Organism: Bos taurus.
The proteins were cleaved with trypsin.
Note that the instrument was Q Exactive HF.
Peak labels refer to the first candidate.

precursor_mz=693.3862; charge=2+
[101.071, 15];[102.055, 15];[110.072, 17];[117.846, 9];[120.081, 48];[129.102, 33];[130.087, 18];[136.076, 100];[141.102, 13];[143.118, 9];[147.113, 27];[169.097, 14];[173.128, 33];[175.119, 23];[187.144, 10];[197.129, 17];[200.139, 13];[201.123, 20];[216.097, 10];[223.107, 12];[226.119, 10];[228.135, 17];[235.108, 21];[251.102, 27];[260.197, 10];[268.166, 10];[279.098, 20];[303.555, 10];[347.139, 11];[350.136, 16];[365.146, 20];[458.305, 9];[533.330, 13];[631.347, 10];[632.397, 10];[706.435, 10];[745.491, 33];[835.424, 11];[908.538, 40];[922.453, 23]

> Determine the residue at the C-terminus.
Residue: lysine (K).

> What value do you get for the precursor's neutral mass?
Subtract 1.00728 from the m/z and multiply the result by 2: 1384.758 Da.

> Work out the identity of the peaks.
m/z 129.102: y1-H2O
m/z 130.087: y1-NH3
m/z 136.076: Imm-Y
m/z 147.113: y1
m/z 200.139: int NL-CO
m/z 223.107: a2
m/z 228.135: int NL
m/z 251.102: b2
m/z 260.197: y2
m/z 347.139: b3-H2O
m/z 365.146: b3
m/z 533.330: y5
m/z 632.397: y6
m/z 908.538: y8

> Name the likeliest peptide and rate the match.
YSNLYLVATTLK
Reliability: high, 99%

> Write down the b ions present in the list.
b2 and b3.

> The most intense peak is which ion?
The ion observed at m/z 136.076 is Imm-Y. It represents the immonium ion of tyrosine.

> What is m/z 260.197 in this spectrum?
m/z 260.197 is identified as y2, representing the last 2 residues (LK), charge 1+.